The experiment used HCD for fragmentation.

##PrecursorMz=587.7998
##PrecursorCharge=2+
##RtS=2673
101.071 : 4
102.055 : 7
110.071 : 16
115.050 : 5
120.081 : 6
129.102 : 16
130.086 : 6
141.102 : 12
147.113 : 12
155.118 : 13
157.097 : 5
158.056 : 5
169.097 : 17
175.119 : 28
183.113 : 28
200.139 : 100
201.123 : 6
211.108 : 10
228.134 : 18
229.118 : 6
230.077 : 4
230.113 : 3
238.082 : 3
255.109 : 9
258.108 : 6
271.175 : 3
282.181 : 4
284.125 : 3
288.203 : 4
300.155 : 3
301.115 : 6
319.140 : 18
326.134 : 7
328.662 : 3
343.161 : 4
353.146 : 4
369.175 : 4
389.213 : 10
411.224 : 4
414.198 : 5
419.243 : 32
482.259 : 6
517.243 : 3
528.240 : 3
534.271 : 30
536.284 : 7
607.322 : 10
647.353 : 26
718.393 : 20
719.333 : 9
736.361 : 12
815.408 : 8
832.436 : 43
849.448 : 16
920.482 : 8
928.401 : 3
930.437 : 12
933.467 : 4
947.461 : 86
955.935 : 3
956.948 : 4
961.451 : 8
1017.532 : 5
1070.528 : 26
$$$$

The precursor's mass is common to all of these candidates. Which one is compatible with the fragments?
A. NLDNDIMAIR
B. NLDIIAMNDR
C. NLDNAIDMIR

Answer C: NLDNAIDMIR.

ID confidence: confident, 99%
Peak assignments:
  200.139 a2
  947.461 y8
  832.436 y7
  419.243 y3
  534.271 y4
  175.119 y1
  647.353 y5
  718.393 y6
  228.134 b2
  930.437 y8-NH3
  211.108 b2-NH3
  815.408 y7-NH3
  326.134 b3-NH3
  301.115 internal DNA
  201.123 internal LD-CO
  229.118 internal LD
  414.198 internal LDNA
  343.161 b3
  230.077 internal DN
  288.203 y2
  528.240 b5
  300.155 internal AID
  517.243 y4-NH3
  271.175 y2-NH3